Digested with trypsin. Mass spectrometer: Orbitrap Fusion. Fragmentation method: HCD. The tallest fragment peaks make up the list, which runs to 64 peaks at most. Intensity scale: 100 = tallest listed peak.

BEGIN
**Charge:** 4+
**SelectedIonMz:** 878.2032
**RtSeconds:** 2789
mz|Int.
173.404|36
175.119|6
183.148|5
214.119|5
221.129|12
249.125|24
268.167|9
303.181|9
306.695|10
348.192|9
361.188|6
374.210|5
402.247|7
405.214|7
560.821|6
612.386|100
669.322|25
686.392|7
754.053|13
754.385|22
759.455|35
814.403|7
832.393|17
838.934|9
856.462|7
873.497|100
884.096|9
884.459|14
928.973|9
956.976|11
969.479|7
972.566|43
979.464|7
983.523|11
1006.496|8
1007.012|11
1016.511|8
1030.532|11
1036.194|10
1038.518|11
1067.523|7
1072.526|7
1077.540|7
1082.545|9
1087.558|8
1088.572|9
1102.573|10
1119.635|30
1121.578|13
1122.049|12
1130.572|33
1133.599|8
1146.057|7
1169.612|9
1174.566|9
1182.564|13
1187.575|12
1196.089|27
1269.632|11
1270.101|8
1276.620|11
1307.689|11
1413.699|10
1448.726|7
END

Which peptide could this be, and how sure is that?
TFVGPLADDASVAYLRPETAQGMFVNFPLVQR - 99%

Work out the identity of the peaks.
175.119 y1+; 303.181 y2+; 402.247 y3+; 612.386 y5+; 306.695 y5++; 759.455 y6+; 873.497 y7+; 972.566 y8+; 1119.635 y9+; 1307.689 y11+; 1133.599 y19++; 249.125 b2+; 348.192 b3+; 405.214 b4+; 686.392 b7+; 838.934 b16++; 1130.572 b22++; 1196.089 b23++; 1269.632 b24++; 856.462 y7-NH3+; 969.479 b10-H2O+; 1121.578 b22-H2O++; 1122.049 b22-NH3++; 1187.575 b23-NH3++; 221.129 a2+; 214.119 internal VN; 268.167 internal GPL; 361.188 internal FVN